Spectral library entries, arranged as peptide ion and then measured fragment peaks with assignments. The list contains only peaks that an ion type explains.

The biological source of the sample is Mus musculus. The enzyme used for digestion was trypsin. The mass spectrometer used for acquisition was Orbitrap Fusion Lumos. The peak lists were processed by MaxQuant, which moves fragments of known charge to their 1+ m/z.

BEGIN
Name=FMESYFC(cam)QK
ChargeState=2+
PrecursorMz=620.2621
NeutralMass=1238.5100
|mass|Abundance|Ion|
|:---|:---|:---|
|120.081|59|immonium F|
|129.102|15|y1-H2O|
|136.076|26|immonium Y|
|147.113|10|y1|
|217.081|5|int. ES|
|251.122|100|a2|
|257.162|9|y2-H2O|
|258.145|14|y2-NH3|
|261.089|17|int. ME|
|275.173|9|y2|
|279.118|21|b2|
|289.098|7|int. C(cam)Q|
|348.124|5|int. MES|
|408.158|5|b3|
|417.192|5|y3-H2O|
|418.178|7|y3-NH3|
|435.204|39|y3|
|565.248|5|y4-NH3|
|582.272|35|y4|
|745.338|20|y5|
|815.333|5|y6-NH3|
|832.368|53|y6|
|943.399|25|y7-H2O|
|944.382|5|y7-NH3|
|961.410|68|y7|
|1092.450|19|y8|
END
Confidence: confident, 99%

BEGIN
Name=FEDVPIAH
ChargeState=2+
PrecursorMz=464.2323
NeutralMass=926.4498
|mass|Abundance|Ion|
|:---|:---|:---|
|110.071|9|immonium H|
|120.080|100|immonium F|
|156.077|44|y1|
|183.149|13|int. PI-CO|
|209.103|6|y2-H2O|
|211.144|12|int. PI|
|219.129|4|y4++|
|227.114|50|y2|
|245.078|3|int. ED|
|249.124|50|a2|
|277.119|19|b2|
|282.182|18|int. PIA|
|312.156|4|int. DVP|
|340.196|4|y3|
|392.146|22|b3|
|419.239|3|y4-H2O|
|437.252|43|y4|
|536.322|8|y5|
|651.349|11|y6|
END
Confidence: confident, 99%